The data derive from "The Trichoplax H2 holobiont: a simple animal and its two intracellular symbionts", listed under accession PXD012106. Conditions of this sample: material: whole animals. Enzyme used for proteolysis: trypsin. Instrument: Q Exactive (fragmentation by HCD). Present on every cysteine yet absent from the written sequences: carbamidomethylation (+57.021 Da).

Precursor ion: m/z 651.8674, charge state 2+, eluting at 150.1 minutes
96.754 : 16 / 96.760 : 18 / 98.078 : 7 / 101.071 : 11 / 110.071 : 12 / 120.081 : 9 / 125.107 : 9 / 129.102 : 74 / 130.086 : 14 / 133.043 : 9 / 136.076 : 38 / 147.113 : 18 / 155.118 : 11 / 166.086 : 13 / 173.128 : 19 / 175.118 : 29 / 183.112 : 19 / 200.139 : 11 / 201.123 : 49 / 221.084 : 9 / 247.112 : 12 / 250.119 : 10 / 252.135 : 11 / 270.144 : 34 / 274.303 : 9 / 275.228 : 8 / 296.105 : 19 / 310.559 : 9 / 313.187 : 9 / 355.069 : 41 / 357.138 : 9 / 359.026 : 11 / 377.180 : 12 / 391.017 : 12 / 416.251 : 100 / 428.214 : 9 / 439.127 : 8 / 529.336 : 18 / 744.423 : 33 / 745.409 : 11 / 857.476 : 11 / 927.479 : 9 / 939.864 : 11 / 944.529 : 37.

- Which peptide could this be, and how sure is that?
  LSSASLSQLPTAK
Estimated probability: 0.99

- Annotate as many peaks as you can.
  416.251: y4 | 129.102: y1-H2O | 201.123: b2 | 270.144: b3-H2O | 744.423: y7 | 173.128: a2 | 183.112: b2-H2O | 147.113: y1 | 529.336: y5 | 130.086: y1-NH3 | 101.071: imm(Q) | 200.139: y2-H2O | 428.214: b5-H2O